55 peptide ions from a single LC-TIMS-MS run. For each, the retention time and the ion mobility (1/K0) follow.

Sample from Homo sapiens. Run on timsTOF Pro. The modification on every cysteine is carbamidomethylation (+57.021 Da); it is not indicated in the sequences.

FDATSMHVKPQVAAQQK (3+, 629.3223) RT 35.5 min; 1/K0 = 0.883
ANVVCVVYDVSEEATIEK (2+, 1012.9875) RT 79.5 min; 1/K0 = 1.202
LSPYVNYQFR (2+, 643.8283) RT 54.1 min; 1/K0 = 0.953
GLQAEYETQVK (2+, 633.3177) RT 35.2 min; 1/K0 = 0.930
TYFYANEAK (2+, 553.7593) RT 33.2 min; 1/K0 = 0.876
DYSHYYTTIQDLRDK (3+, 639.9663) RT 51.7 min; 1/K0 = 0.907
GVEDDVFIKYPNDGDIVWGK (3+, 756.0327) RT 76.7 min; 1/K0 = 0.899
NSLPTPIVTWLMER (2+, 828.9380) RT 97.6 min; 1/K0 = 1.074
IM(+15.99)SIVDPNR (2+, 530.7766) RT 34.0 min; 1/K0 = 0.834
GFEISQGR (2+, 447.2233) RT 30.0 min; 1/K0 = 0.794
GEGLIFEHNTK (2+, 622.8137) RT 33.0 min; 1/K0 = 0.946
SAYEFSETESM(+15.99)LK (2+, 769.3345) RT 46.7 min; 1/K0 = 1.027
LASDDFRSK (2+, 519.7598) RT 29.8 min; 1/K0 = 0.816
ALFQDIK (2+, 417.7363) RT 44.6 min; 1/K0 = 0.758
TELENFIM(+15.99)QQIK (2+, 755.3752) RT 70.2 min; 1/K0 = 1.025
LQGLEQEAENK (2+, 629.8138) RT 30.0 min; 1/K0 = 0.925
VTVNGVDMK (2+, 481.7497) RT 33.4 min; 1/K0 = 0.821
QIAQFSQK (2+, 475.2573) RT 19.5 min; 1/K0 = 0.833
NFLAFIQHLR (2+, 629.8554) RT 77.5 min; 1/K0 = 0.972
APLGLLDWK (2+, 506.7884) RT 73.5 min; 1/K0 = 0.852
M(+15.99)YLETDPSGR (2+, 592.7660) RT 30.4 min; 1/K0 = 0.892
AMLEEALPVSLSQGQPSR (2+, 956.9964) RT 70.0 min; 1/K0 = 1.150
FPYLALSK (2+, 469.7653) RT 60.4 min; 1/K0 = 0.822
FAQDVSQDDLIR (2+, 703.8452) RT 49.7 min; 1/K0 = 0.982
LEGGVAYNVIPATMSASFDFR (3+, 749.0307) RT 92.3 min; 1/K0 = 1.021
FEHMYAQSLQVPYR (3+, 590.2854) RT 53.2 min; 1/K0 = 0.872
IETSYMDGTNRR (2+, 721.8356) RT 25.9 min; 1/K0 = 0.975
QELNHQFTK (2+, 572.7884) RT 18.8 min; 1/K0 = 0.875
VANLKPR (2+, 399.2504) RT 3.9 min; 1/K0 = 0.793
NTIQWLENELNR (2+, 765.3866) RT 78.7 min; 1/K0 = 1.035
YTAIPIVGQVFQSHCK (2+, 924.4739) RT 71.5 min; 1/K0 = 1.239
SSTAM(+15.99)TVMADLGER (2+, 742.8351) RT 52.3 min; 1/K0 = 1.015
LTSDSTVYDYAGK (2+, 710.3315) RT 39.9 min; 1/K0 = 0.978
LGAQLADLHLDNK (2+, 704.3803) RT 51.7 min; 1/K0 = 1.026
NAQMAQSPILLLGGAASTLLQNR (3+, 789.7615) RT 104.0 min; 1/K0 = 1.050
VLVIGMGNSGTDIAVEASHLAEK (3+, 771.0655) RT 75.7 min; 1/K0 = 1.025
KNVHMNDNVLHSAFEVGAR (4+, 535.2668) RT 43.0 min; 1/K0 = 0.877
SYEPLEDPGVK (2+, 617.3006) RT 41.7 min; 1/K0 = 0.926
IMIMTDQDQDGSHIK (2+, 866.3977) RT 40.4 min; 1/K0 = 1.111
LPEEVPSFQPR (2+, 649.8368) RT 53.8 min; 1/K0 = 0.927
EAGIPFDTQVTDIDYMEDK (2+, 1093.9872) RT 80.3 min; 1/K0 = 1.235
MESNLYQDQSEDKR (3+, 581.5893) RT 25.5 min; 1/K0 = 0.846
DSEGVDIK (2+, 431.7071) RT 24.4 min; 1/K0 = 0.774
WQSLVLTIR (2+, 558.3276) RT 68.5 min; 1/K0 = 0.889
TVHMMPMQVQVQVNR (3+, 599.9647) RT 52.2 min; 1/K0 = 0.831
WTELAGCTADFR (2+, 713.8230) RT 54.7 min; 1/K0 = 0.995
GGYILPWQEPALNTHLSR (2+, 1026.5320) RT 73.1 min; 1/K0 = 1.197
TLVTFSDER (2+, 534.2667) RT 42.1 min; 1/K0 = 0.887
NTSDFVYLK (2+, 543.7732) RT 48.1 min; 1/K0 = 0.881
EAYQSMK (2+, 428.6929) RT 13.2 min; 1/K0 = 0.786
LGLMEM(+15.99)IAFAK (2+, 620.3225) RT 72.5 min; 1/K0 = 0.935
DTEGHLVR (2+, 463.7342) RT 14.0 min; 1/K0 = 0.808
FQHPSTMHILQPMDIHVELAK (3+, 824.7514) RT 64.1 min; 1/K0 = 1.025
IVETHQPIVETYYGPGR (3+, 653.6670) RT 46.3 min; 1/K0 = 0.871
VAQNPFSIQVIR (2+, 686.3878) RT 66.0 min; 1/K0 = 0.996